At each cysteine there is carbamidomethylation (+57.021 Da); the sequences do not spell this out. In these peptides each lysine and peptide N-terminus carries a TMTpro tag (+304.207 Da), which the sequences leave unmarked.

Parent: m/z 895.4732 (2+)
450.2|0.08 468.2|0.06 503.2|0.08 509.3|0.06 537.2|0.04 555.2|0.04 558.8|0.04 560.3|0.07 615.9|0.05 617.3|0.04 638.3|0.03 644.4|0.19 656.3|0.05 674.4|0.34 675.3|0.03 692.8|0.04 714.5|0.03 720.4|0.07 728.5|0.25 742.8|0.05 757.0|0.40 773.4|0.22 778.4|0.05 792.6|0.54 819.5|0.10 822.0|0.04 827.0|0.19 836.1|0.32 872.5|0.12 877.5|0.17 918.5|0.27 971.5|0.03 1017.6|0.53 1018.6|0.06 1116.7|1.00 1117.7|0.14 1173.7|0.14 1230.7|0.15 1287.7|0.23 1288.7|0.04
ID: HYDVVVVGGGPAGAST (99%)
Modified residues: only the fixed ones; Calculated monoisotopic mass: 1788.9331 Da; Share of listed intensity explained: 89%; Protein: FAD-binding protein (KY5_6674, A0A291QJE3); Location: 7-22; Order not fixed by the main ion series: H1-D3, P11-A12
Assigned peaks:
  503.2 y6
  560.3 y7
  615.9 b9^2+
  617.3 y8
  644.4 b10^2+
  656.3 y9-H2O
  674.4 y9
  675.3 y9 iso1
  720.4 b3
  728.5 b12^2+
  757.0 b13^2+
  773.4 y10
  792.6 b14^2+
  819.5 b4
  827.0 b15-H2O^2+
  836.1 b15^2+
  872.5 y11
  918.5 b5
  971.5 y12
  1017.6 b6
  1018.6 b6 iso1
  1116.7 b7
  1117.7 b7 iso1
  1173.7 b8
  1230.7 b9
  1287.7 b10
  1288.7 b10 iso1

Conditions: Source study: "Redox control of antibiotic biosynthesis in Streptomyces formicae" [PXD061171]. Sample from Streptomyces formicae. Sample conditions: material: whole-cell biomass; medium: SFM agar; time: 5 days growth. Proteins were digested with trypsin. The instrument in this experiment was Orbitrap Eclipse; ions were fragmented by CID. Fragment tolerance: 0.5 m/z.